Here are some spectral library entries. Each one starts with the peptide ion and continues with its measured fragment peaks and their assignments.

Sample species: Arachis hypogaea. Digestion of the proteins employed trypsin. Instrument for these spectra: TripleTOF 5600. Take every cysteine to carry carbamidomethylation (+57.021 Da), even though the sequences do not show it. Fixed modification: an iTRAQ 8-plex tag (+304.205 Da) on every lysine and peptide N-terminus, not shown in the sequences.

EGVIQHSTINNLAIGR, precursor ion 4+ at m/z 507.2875
(434.249,100) (b1),(416.262,80) (y4),(138.033,68)
(548.367,67),(140.049,46),(451.317,45)
(201.175,43),(590.344,41) (b3),(305.203,37)
(110.068,37),(345.227,35) (y3),(219.193,26)
(175.115,25),(491.276,25) (b2),(547.336,24)
(203.181,23),(703.426,23) (b4),(147.104,23)
(136.073,23),(145.098,22),(1383.780,22) (b10)
(143.098,22),(106.061,20),(831.470,20)
(305.206,19),(198.075,18),(831.534,18)
(215.111,17) (y2-NH3),(210.086,17),(368.181,17)
(259.092,16),(1156.631,15) (b8),(274.686,15)
(570.321,14),(529.351,14) (y5),(720.387,14)
(562.353,14) (a3),(548.399,13),(434.274,13)
(569.805,12) (b8-H2O++),(831.500,12) (b5),(163.106,12)
(221.189,11),(1055.585,11) (b7),(205.185,11)
(451.295,10),(159.104,10),(228.095,10)
(311.158,10),(284.184,10),(626.367,10) (y6-NH3)
(547.374,10),(519.287,9) (b7-H2O++),(605.357,9)
(1266.755,9),(418.295,9),(461.300,9)
(665.340,9),(440.294,9),(406.260,8) (a1)
(404.290,8),(538.356,8),(1239.733,8)
(1498.818,8)
Chance of being right: 99%

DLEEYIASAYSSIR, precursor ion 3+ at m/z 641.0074
(136.071,100),(791.406,70),(420.238,63) (b1)
(791.428,63),(854.454,56),(954.483,50) (b5)
(662.373,50) (b3),(533.327,32) (b2),(783.425,32)
(854.426,25) (y8),(625.345,22),(783.398,19) (y7)
(625.326,18) (y5),(696.388,16),(175.113,15)
(462.272,15) (y4),(791.454,14),(967.552,12)
(696.354,12) (y6),(954.525,11),(201.180,10)
(420.259,10),(926.476,9) (a5),(763.432,9)
(783.446,8),(219.191,8),(763.409,8) (a4)
(249.158,8),(634.377,8) (a3),(375.243,7)
(320.125,7),(955.499,7),(383.164,7)
(836.442,7),(451.325,6),(663.357,6)
(1067.581,6),(926.498,6),(173.123,6)
(505.346,6),(212.099,5),(102.049,5)
(145.095,5),(259.096,5),(763.453,5)
(419.238,5),(201.120,5),(163.097,5)
(358.209,5) (y3-NH3),(159.070,4),(158.086,4)
(131.076,4),(791.410,4) (b4),(141.094,4)
(271.176,4) (y2-NH3),(790.418,4),(836.423,4) (y8-H2O)
(926.539,4),(936.478,4) (b5-H2O),(322.135,3)
(393.189,3),(147.103,3),(235.103,3)
(462.298,3)
Chance of being right: 99%

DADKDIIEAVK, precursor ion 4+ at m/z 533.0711
(451.314,100) (y1),(219.187,67),(201.177,55)
(1153.631,55) (b5),(1266.715,31) (b6),(808.390,23)
(136.072,21),(420.249,21),(420.230,17)
(203.180,16),(305.207,16),(750.464,15) (y4)
(143.096,15),(564.394,15),(147.104,14)
(679.440,14),(622.315,14),(141.098,13)
(550.399,13),(145.103,13),(1379.821,13) (b7)
(606.313,12) (b3),(221.191,12),(564.415,12)
(110.067,12),(436.256,12),(577.345,11)
(1509.848,10),(215.118,10),(305.196,10)
(129.098,10),(305.220,9),(233.130,9)
(1036.492,9),(621.430,9) (y3),(376.248,9)
(323.217,9),(461.309,9),(808.360,9)
(693.373,8),(459.287,8),(201.126,8)
(160.083,8),(163.098,8),(754.945,8)
(223.195,8),(548.332,8),(808.412,8)
(175.114,7),(1038.604,7) (b4),(491.276,7) (b2)
(145.094,7),(163.108,7),(433.284,7)
(580.380,7),(1036.538,7),(493.268,7)
(229.113,7),(187.069,7),(1154.594,7)
(201.117,6),(436.235,6),(317.166,6)
(373.134,6)
Chance of being right: 98%